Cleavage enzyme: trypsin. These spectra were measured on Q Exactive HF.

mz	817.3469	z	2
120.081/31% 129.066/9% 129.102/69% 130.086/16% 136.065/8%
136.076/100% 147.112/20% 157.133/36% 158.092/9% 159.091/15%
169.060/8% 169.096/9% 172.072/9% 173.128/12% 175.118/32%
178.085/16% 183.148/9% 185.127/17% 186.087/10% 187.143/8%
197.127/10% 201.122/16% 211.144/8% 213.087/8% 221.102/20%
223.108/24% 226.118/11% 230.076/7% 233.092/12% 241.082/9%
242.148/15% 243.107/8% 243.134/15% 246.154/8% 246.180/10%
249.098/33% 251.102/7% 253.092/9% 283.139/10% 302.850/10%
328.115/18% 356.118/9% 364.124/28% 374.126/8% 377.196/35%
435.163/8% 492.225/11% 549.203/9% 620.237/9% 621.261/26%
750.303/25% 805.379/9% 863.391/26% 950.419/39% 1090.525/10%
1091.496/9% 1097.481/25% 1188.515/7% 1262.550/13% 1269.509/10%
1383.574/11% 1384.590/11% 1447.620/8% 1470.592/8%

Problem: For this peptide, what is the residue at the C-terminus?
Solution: Arginine, written R.

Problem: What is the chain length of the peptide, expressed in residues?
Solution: It has 15 residues.

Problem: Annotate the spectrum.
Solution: 175.118 is y1 +R, 246.154 is y2 +A, 377.196 is y3 +M, 492.225 is y4 +D, 621.261 is y5 +E, 750.303 is y6 +E, 863.391 is y7 +L, 950.419 is y8 +S, 1097.481 is y9 +F, 1269.509 is y11 +GD, 1383.574 is y13 +GG, 1470.592 is y14 +S, 251.102 is b2 +YS, 158.092 is y1-NH3, 233.092 is b2-H2O, 223.108 is a2, 172.072 is internal-GGG, 173.128 is internal-SL-CO, 201.122 is internal-SL, 230.076 is internal-GGD, 243.134 is internal-LE, 120.081 is F immonium, 136.076 is Y immonium

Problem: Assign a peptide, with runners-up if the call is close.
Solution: YSGGGDFSLEEDMAR [99%]

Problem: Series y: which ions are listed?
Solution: y1, y2, y3, y4, y5, y6, y7, y8, y9, y11, y13 and y14.

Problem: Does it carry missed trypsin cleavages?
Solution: Zero.

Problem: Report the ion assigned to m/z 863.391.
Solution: At m/z 863.391 the ion is y7, which denotes the last 7 residues (LEEDMAR), charge 1+.